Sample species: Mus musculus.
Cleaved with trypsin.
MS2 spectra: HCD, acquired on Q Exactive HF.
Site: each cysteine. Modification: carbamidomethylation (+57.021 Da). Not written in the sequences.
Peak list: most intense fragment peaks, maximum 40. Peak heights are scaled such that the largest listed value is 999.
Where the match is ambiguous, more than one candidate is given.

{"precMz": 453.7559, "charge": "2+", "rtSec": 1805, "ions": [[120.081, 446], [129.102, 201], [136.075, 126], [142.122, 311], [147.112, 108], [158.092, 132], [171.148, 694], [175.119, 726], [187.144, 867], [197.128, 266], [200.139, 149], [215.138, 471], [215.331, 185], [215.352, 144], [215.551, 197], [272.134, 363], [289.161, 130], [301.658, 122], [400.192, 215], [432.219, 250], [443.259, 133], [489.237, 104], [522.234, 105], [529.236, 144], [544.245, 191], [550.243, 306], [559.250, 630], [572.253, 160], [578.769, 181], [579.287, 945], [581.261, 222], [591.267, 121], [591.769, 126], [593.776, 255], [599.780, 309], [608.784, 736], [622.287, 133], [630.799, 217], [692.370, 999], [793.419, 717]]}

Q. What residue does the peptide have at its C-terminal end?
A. It is arginine (R).

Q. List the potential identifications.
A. ITIFQER
Est. probability: 99%
Lower-ranked matches: n/a

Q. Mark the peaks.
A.
* 175.119 = y1
* 432.219 = y3
* 579.287 = y4
* 692.370 = y5
* 793.419 = y6
* 215.138 = b2
* 158.092 = y1-NH3
* 197.128 = b2-H2O
* 187.144 = a2
* 120.081 = immonium F

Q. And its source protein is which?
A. Glyceraldehyde-3-phosphate dehydrogenase (Gapdh, P16858), residues 72 to 78 (other genes whose proteins hold it: 2).

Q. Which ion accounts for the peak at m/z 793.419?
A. Peak m/z 793.419 -> y6: the last 6 residues (TIFQER), charge 1+.

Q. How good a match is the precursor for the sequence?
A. A theoretical m/z of 453.7558 puts the error at +0.2 ppm.